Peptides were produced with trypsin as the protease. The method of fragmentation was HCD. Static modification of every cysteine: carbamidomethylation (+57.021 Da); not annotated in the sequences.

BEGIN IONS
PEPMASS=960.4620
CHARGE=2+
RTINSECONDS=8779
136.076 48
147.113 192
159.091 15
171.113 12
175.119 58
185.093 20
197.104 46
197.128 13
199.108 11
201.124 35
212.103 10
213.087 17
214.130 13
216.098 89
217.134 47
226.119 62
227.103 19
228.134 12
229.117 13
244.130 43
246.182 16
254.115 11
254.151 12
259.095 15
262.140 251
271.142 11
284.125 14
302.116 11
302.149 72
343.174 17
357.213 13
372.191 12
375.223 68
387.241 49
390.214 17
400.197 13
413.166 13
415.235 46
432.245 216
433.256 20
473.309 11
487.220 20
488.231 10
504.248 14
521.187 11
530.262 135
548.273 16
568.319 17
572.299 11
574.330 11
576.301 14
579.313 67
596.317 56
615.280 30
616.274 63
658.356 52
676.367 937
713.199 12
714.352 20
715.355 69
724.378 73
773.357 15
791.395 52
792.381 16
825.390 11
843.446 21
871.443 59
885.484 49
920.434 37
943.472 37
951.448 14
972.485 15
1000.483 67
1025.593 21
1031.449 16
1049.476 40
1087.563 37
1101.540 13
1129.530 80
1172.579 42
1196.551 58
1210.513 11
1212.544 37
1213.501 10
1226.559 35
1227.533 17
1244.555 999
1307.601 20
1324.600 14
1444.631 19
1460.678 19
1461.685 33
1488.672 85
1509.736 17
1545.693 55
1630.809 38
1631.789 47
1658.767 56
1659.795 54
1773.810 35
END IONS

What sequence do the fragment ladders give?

Precursor m/z = 960.4620, charge = 2+, neutral mass = 1918.909 Da.

Take water plus a proton (19.018) as the start and read the y series from the C-terminus:
y1 147.113: +128.095 = K
y2 262.140: +115.027 = D
y3 375.223: +113.083 = L/I
y4 432.245: +57.022 = G
y5 579.313: +147.068 = F
y6 676.367: +97.054 = P
y7 791.395: +115.028 = D
y8 920.434: +129.039 = E
y9 1049.476: +129.042 = E
y10 1196.551: +147.075 = F
y11 1324.600: +128.049 = Q
The gap from the last y ion to the whole peptide (MH+) is 595.32, which corresponds to an open gap

Starting from a proton (1.007), the b series reads from the N-terminus:
b2 214.130: +213.123 = a gap consistent with G + R, or N + V
b3 343.174: +129.044 = E
b4 400.197: +57.023 = G
b6 596.317: +196.120 = a gap consistent with P + V
b7 724.378: +128.061 = Q
b8 871.443: +147.065 = F
b9 1000.483: +129.040 = E
b10 1129.530: +129.047 = E
b11 1244.555: +115.025 = D
b13 1488.672: +244.117 = a gap consistent with F + P, or L/I + M
b14 1545.693: +57.021 = G
b15 1658.767: +113.074 = L/I
b16 1773.810: +115.043 = D
The gap from the last b ion to the whole peptide (MH+, less water) is 128.10, which corresponds to K

Together the steps give (213.123 Da)EG(196.120 Da)QFEEDPFGLDK, with each open stretch written as its mass. Mass does not tell L from I, so L stands for either.

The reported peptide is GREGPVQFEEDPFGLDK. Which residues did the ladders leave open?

- GR: calculated 213.123, observed 213.123
- PV: calculated 196.121, observed 196.120
Whole peptide: calculated 1918.906 Da, measured 1918.909.

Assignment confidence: 0.99
Annotation:
- 147.113: y1
- 171.113: internal GL
- 185.093: internal DP-28
- 197.104: b2-17
- 197.128: internal PV
- 201.124: internal LD-28
- 213.087: internal DP
- 214.130: b2
- 228.134: internal VQ
- 229.117: internal LD
- 244.130: y2-18
- 254.151: internal GPV
- 259.095: internal EE
- 262.140: y2
- 284.125: internal EGP
- 302.149: internal PFG
- 343.174: b3
- 357.213: y3-18
- 375.223: y3
- 400.197: b4
- 415.235: internal PFGL
- 432.245: y4
- 504.248: internal VQFE
- 521.187: internal FEED
- 530.262: internal PFGLD
- 568.319: a6
- 579.313: y5
- 596.317: b6
- 658.356: y6-18
- 676.367: y6
- 724.378: b7
- 773.357: b14(2+)
- 791.395: y7
- 843.446: a8
- 871.443: b8
- 920.434: y8
- 951.448: precursor-18(2+)
- 972.485: a9
- 1000.483: b9
- 1049.476: y9
- 1101.540: a10
- 1129.530: b10
- 1196.551: y10
- 1226.559: b11-18
- 1227.533: b11-17
- 1244.555: b11
- 1324.600: y11
- 1460.678: a13
- 1461.685: a13 M+1
- 1488.672: b13
- 1545.693: b14
- 1658.767: b15
- 1773.810: b16